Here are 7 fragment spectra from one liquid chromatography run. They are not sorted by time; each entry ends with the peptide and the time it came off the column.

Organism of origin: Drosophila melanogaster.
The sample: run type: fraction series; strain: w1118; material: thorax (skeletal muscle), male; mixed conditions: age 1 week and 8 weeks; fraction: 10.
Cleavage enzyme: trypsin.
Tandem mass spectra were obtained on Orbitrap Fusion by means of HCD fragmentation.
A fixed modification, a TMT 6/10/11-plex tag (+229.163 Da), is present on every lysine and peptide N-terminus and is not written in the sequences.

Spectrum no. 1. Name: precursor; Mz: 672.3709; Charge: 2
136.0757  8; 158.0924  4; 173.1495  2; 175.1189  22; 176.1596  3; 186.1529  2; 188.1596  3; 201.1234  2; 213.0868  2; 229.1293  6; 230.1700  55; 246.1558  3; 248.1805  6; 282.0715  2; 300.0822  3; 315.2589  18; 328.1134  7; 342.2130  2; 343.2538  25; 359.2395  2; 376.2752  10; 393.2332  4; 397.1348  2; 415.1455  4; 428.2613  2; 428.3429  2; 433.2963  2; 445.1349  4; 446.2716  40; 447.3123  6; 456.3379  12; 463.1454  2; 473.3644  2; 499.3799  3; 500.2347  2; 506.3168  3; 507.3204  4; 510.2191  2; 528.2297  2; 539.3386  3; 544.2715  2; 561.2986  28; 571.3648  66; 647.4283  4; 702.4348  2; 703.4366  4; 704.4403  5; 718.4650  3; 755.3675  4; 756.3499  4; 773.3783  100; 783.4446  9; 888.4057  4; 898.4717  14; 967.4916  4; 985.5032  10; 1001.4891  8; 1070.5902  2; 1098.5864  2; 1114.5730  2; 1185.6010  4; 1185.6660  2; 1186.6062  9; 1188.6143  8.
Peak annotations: y1+ at 175.1189, y2+ at 246.1558, y3+ at 359.2395, y4+ at 446.2716, y5+ at 561.2986, y7+ at 773.3783, y8+ at 888.4057, y9+ at 1001.4891, b1+ at 343.2538, b2+ at 456.3379, b3+ at 571.3648, b5+ at 783.4446, b6+ at 898.4717, b7+ at 985.5032, b8+ at 1098.5864, y1-NH3+ at 158.0924, y2-NH3+ at 229.1293, y3-NH3+ at 342.2130, y4-H2O+ at 428.2613, y5-NH3+ at 544.2715, y7-H2O+ at 755.3675, y7-NH3+ at 756.3499, b7-H2O+ at 967.4916, a1+ at 315.2589, a2+ at 428.3429, a8+ at 1070.5902, internal SL at 201.1234, internal DP at 213.0868, internal DPD at 328.1134, internal PDDS at 415.1455, internal PDDSL at 528.2297, intact tag at 230.1700
Top hit: IIDPDDSLAR 99%
RT: 59.3 min

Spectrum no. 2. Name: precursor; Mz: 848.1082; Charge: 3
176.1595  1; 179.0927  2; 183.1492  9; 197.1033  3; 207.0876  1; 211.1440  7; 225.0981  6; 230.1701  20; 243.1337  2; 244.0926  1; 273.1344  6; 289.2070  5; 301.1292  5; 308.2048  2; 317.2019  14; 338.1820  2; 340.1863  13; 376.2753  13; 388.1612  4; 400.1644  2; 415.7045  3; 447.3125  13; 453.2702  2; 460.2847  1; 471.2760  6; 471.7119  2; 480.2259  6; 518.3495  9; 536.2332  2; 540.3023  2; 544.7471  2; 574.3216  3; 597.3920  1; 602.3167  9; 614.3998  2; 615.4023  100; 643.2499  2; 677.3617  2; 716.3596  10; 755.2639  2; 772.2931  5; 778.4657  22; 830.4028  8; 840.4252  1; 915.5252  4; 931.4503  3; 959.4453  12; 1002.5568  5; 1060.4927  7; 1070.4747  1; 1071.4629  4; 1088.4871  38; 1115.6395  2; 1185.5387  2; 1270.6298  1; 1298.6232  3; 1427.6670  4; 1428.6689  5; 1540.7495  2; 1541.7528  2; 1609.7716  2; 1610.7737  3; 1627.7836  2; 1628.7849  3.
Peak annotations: y1+ at 376.2753, y2+ at 447.3125, y3+ at 518.3495, y4+ at 615.4023, y4++ at 308.2048, y5+ at 778.4657, y6+ at 915.5252, y7+ at 1002.5568, y8+ at 1115.6395, b1+ at 317.2019, b3+ at 471.2760, b4+ at 602.3167, b5+ at 716.3596, b6+ at 830.4028, b7+ at 959.4453, b8+ at 1088.4871, b9+ at 1185.5387, b10+ at 1298.6232, b11+ at 1427.6670, b12+ at 1540.7495, b13+ at 1627.7836, y4-H2O+ at 597.3920, b3-H2O+ at 453.2702, b8-H2O+ at 1070.4747, b8-NH3+ at 1071.4629, b13-H2O+ at 1609.7716, a1+ at 289.2070, a4+ at 574.3216, a7+ at 931.4503, a8+ at 1060.4927, a10+ at 1270.6298, internal PI-CO at 183.1492, internal SH-CO at 197.1033, internal SH-H2O at 207.0876, internal PI at 211.1440, internal SH at 225.0981, internal IE at 243.1337, internal NE at 244.0926, internal HY-CO at 273.1344, internal HY at 301.1292, internal LSH at 338.1820, internal EPI at 340.1863, internal SHY at 388.1612, internal PGMN at 400.1644, internal PIELS at 540.3023, internal PGMNNE at 643.2499, internal PIELSH at 677.3617, intact tag at 230.1701, b11+ isotope at 1428.6689, b12+ isotope at 1541.7528, b13-H2O+ isotope at 1610.7737, b13+ isotope at 1628.7849
Top hit: SPGMNNEEPIELSHYPAAK 99%
RT: 60.6 min

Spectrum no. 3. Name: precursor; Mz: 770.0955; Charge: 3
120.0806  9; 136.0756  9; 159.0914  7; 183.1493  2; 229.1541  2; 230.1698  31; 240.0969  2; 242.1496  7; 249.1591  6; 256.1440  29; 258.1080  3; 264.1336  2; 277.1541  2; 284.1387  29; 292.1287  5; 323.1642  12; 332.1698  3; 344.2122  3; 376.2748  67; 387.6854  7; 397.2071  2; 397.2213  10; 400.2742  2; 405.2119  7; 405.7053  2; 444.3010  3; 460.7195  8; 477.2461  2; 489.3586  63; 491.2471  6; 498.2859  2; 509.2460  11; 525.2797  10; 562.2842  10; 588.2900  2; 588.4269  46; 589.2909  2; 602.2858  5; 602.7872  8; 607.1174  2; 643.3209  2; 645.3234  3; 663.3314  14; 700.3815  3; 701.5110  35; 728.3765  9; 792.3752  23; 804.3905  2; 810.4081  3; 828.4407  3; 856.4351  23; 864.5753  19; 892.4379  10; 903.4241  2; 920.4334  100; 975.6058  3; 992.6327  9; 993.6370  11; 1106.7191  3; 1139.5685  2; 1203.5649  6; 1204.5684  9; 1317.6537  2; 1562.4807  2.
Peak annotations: y1+ at 376.2748, y2+ at 489.3586, y3+ at 588.4269, y4+ at 701.5110, y5+ at 864.5753, y6+ at 992.6327, b1+ at 344.2122, b2+ at 491.2471, b3+ at 562.2842, b4+ at 663.3314, b5+ at 792.3752, b6+ at 920.4334, b8+ at 1203.5649, y6-NH3+ at 975.6058, b3-CH4SO+ at 498.2859, b4-H2O+ at 645.3234, b5-CH4SO+ at 728.3765, b6-CH4SO+ at 856.4351, b8-CH4SO+ at 1139.5685, a6+ at 892.4379, internal EQ-H2O at 240.0969, internal LQ at 242.1496, internal YL-CO at 249.1591, internal PW-CO at 256.1440, internal EQ at 258.1080, internal QY-CO at 264.1336, internal YL at 277.1541, internal PW at 284.1387, internal QY at 292.1287, internal PWL at 397.2213, internal LQY at 405.2119, internal QPWL at 525.2797, imm Y at 136.0756, imm W at 159.0914, intact tag at 230.1698, y6+ isotope at 993.6370, b8+ isotope at 1204.5684
Top hit: NM[Oxidation]ATEQPWLQYLVLK 99%
RT: 133.6 min

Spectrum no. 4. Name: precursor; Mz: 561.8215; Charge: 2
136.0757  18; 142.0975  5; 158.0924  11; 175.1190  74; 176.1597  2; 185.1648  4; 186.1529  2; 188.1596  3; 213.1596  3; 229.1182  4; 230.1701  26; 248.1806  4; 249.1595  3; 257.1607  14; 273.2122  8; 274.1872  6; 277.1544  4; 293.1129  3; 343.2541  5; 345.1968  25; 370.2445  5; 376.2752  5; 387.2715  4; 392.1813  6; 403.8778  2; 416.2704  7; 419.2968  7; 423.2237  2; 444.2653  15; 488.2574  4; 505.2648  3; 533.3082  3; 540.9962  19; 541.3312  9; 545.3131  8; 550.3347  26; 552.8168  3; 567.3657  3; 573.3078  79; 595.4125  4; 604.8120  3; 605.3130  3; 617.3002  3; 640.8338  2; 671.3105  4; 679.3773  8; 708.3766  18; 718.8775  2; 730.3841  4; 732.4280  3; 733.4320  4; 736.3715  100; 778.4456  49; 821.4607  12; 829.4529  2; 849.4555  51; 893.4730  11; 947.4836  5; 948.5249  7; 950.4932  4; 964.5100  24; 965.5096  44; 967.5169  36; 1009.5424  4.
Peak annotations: y1+ at 175.1190, y2+ at 274.1872, y3+ at 387.2715, y4+ at 550.3347, y5+ at 679.3773, y6+ at 778.4456, b1+ at 345.1968, b2+ at 444.2653, b3+ at 573.3078, b4+ at 736.3715, b5+ at 849.4555, b6+ at 948.5249, y1-NH3+ at 158.0924, y2-NH3+ at 257.1607, y3-NH3+ at 370.2445, y4-NH3+ at 533.3082, a2+ at 416.2704, a3+ at 545.3131, a4+ at 708.3766, a5+ at 821.4607, precursor-H2O++ at 552.8168, internal LV-CO at 185.1648, internal LV at 213.1596, internal VE at 229.1182, internal YL-CO at 249.1595, internal YL at 277.1544, internal EY at 293.1129, internal VEY at 392.1813, internal VEYL at 505.2648, imm Y at 136.0757, intact tag at 230.1701
Top hit: DVEYLVR 99%
Probable second peptide in the scan: LIRPM[Oxidation]VLEQGQR (3+), giving y4+ at 488.2574, y5+ at 617.3002, y6+ at 730.3841, y7+ at 829.4529
RT: 52.3 min

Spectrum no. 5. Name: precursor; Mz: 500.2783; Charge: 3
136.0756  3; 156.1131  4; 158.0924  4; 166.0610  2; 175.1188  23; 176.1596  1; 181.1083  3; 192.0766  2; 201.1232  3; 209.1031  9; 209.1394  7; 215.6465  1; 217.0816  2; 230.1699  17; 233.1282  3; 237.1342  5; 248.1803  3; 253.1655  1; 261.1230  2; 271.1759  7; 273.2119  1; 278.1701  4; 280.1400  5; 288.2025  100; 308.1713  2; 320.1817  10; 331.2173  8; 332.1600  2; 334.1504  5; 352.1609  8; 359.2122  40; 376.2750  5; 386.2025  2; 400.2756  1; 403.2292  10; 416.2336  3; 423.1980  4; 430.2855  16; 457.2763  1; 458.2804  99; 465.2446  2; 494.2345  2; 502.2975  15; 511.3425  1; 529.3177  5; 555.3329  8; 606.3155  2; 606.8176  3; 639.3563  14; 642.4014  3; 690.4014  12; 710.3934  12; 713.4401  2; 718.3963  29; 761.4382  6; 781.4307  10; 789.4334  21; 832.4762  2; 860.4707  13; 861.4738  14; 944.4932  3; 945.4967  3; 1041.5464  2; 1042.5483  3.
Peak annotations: y1+ at 175.1188, y2+ at 288.2025, y3+ at 403.2292, y4+ at 502.2975, y5+ at 639.3563, y5++ at 320.1817, y6+ at 710.3934, y7+ at 781.4307, y8+ at 944.4932, y9+ at 1041.5464, b1+ at 359.2122, b2+ at 458.2804, b3+ at 555.3329, b4+ at 718.3963, b5+ at 789.4334, b6+ at 860.4707, b9++ at 606.3155, y1-NH3+ at 158.0924, y2-NH3+ at 271.1759, y3-NH3+ at 386.2025, a1+ at 331.2173, a2+ at 430.2855, a4+ at 690.4014, a5+ at 761.4382, a6+ at 832.4762, internal AH-CO at 181.1083, internal AH at 209.1031, internal HV-CO at 209.1394, internal PY-CO at 233.1282, internal HV at 237.1342, internal PY at 261.1230, internal AAH at 280.1400, internal AHV at 308.1713, internal PYA at 332.1600, internal HVD at 352.1609, internal AHVD at 423.1980, internal HVDI at 465.2446, imm Y at 136.0756, intact tag at 230.1699, b6+ isotope at 861.4738
Top hit: EVPYAAHVDIR 99%
RT: 46.8 min

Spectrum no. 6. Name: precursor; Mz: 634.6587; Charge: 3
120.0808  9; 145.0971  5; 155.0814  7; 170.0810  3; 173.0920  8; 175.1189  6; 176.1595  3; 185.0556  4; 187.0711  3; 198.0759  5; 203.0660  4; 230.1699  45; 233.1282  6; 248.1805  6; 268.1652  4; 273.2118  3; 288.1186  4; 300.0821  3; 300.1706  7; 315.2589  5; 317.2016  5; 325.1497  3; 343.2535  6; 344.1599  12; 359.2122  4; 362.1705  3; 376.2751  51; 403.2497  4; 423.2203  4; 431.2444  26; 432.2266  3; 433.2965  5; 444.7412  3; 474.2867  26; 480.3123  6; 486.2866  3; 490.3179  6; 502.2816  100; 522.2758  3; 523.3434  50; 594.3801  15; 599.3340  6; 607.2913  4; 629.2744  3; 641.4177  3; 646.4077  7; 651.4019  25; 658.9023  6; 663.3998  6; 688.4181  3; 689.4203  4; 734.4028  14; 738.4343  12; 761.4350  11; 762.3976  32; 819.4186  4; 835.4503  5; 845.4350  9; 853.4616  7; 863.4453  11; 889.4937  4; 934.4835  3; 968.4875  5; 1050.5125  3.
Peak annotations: y1+ at 376.2751, y2+ at 523.3434, y3+ at 594.3801, y4+ at 651.4019, y5+ at 738.4343, y6+ at 853.4616, y7+ at 968.4875, b1+ at 317.2016, b2+ at 431.2444, b3+ at 502.2816, b4+ at 599.3340, b5+ at 762.3976, b6+ at 863.4453, b7+ at 934.4835, y6-H2O+ at 835.4503, b6-H2O+ at 845.4350, a2+ at 403.2497, a3+ at 474.2867, a5+ at 734.4028, internal TA-CO at 145.0971, internal TA-H2O at 155.0814, internal TA at 173.0920, internal DS-H2O at 185.0556, internal AD at 187.0711, internal DS at 203.0660, internal TAD at 288.1186, internal PYT-H2O at 344.1599, internal PYT at 362.1705, imm F at 120.0808, intact tag at 230.1699
Top hit: SNAPYTADDSGAFK 99%
RT: 45.3 min

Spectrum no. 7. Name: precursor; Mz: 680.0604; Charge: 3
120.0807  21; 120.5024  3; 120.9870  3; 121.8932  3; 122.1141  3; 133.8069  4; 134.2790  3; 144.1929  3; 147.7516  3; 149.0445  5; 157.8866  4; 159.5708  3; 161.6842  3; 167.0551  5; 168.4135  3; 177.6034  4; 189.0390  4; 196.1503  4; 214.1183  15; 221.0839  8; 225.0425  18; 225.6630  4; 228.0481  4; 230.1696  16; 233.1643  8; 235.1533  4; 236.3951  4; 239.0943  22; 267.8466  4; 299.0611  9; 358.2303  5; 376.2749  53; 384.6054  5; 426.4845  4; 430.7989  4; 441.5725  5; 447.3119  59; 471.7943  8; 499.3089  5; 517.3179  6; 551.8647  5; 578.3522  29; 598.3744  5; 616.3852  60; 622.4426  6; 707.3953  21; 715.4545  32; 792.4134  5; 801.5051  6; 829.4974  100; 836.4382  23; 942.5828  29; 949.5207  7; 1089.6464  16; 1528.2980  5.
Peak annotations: y1+ at 376.2749, y2+ at 447.3119, y3+ at 578.3522, y4+ at 707.3953, y5+ at 836.4382, y6+ at 949.5207, b3+ at 517.3179, b4+ at 616.3852, b5+ at 715.4545, b6+ at 829.4974, b7+ at 942.5828, b8+ at 1089.6464, b3-H2O+ at 499.3089, b4-H2O+ at 598.3744, a6+ at 801.5051, internal VN at 214.1183, imm F at 120.0807, intact tag at 230.1696
Top hit: SLSVVNIFLEEMAK 99%
RT: 144.7 min